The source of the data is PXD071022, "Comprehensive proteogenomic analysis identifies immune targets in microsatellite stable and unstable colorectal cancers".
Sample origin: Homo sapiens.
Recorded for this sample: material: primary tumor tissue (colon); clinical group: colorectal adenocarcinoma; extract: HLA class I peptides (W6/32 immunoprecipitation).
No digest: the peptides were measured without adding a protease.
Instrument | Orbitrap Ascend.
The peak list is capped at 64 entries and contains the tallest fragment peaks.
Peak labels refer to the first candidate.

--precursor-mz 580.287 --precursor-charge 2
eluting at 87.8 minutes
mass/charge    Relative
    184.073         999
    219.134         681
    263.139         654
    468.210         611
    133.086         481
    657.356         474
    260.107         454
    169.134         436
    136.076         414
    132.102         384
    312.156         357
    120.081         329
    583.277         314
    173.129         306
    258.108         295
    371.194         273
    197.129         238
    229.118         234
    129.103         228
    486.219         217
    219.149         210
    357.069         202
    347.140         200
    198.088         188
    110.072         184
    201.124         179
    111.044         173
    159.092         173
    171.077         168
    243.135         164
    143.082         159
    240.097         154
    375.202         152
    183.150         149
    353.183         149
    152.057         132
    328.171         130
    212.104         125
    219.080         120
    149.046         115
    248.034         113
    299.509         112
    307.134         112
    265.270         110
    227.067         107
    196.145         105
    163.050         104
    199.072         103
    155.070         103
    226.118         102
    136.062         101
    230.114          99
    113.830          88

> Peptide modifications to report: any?
None.

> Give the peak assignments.
132.102 → y1 +L
219.134 → y2 +S
258.108 → b2 +QE
371.194 → b3 +I
486.219 → b4 +D
583.277 → b5 +P
201.124 → y2-H2O
240.097 → b2-H2O
353.183 → b3-H2O
468.210 → b4-H2O
230.114 → a2
312.156 → internal DPV
328.171 → internal PVM
347.140 → internal MQS

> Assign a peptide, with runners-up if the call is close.
QEIDPVMQSL, secure

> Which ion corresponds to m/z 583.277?
You are looking at b5 at m/z 583.277, which corresponds to the first 5 residues (QEIDP), charge 1+.

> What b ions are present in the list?
b2, b3, b4 and b5.

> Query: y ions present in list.
y1 and y2.

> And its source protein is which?
Histone acetyltransferase p300 (EP300, Q09472), residues 1151 to 1160; number of other genes with the same peptide: 1.